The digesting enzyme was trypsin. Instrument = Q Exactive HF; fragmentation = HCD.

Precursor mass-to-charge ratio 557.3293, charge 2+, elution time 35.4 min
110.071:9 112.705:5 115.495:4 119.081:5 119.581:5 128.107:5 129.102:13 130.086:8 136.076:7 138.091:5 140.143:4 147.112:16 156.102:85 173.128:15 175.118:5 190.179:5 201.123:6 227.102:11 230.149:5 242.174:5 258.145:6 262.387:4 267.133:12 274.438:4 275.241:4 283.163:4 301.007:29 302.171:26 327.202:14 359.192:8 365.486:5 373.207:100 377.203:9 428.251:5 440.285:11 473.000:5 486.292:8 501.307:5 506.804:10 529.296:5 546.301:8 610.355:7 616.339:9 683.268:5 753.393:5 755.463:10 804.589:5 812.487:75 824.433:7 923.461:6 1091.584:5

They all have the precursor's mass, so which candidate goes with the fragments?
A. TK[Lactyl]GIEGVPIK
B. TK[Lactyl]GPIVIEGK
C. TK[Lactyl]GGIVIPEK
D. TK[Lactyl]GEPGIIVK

Answer: C, TK[Lactyl]GGIVIPEK.

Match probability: 0.90
Explained peaks: y3 at 373.207, y8 at 812.487, b2 at 302.171, y1 at 147.112, int. GGIV at 327.202, y1-H2O at 129.102, int. PE at 227.102, y9²⁺ at 506.804, y7 at 755.463, b3 at 359.192, y1-NH3 at 130.086, y4 at 486.292, b6-H2O at 610.355, y2-H2O at 258.145, b5 at 529.296, int. K[Lactyl]GGI at 428.251